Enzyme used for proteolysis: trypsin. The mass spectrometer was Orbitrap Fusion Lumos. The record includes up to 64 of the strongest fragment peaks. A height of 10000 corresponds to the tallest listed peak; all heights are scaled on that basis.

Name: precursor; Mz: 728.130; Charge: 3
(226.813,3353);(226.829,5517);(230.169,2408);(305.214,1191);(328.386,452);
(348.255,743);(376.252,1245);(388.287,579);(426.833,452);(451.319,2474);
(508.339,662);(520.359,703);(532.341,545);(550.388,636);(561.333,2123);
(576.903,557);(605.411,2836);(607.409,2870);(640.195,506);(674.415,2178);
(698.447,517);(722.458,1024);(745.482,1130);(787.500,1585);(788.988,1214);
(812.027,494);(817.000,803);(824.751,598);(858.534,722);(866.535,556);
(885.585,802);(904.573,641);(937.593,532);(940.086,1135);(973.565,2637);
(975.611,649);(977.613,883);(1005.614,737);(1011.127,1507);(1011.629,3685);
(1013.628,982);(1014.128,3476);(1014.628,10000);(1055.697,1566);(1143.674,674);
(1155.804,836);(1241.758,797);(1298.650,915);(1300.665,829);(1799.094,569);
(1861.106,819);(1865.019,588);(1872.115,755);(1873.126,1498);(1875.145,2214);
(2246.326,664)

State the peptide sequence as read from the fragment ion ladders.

The precursor's neutral mass is 2181.368 Da, given m/z 728.130 and charge 3+.

y series, read from the C-terminus, starting from water plus a proton (19.018):
y1 451.319: +432.301 = K(+304.21)
y2 550.388: +99.069 = V
y3 607.409: +57.021 = G
Step from the final y ion to the whole peptide (MH+): 1574.97 = unidentified residues

b ladder, starting at 1.007 for a proton, read from the N-terminus:
b1 376.252: +375.245 = A with the terminal +304.21
b3 561.333: +185.081 = a gap, perhaps A + N, or G + Q
b4 674.415: +113.082 = L/I
b5 787.500: +113.085 = L/I
b6 858.534: +71.034 = A
b7 973.565: +115.031 = D
b9 1143.674: +170.109 = a gap, perhaps A + V, or G + L/I

The complement of y 607.409 lies 432.30 from b 1143.674: K(+304.21)

These steps get as far as (tmtpro)-A{185.081}LLAD{170.109}K(tmtpro)GVK(tmtpro), leaving the gaps open. Mass does not tell L from I, so L stands for either.

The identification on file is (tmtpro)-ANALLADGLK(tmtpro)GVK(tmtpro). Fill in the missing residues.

The gap of 185.081 is NA, calculated 185.080.
The gap of 170.109 is GL, calculated 170.106.
Peptide mass: 2181.367 Da (calculated).

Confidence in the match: 99%
Peak annotations: 451.319 (y1); 550.388 (y2); 607.409 (y3); 520.359 (y4(2+)); 576.903 (y5(2+)); 605.411 (y6(2+)); 698.447 (y8(2+)); 376.252 (b1); 561.333 (b3); 674.415 (b4); 787.500 (b5); 858.534 (b6); 973.565 (b7); 1143.674 (b9); 817.000 (b11(2+)); 866.535 (b12(2+)); 348.255 (a1); 722.458 (precursor-NH3(3+)); 305.214 (tag ion)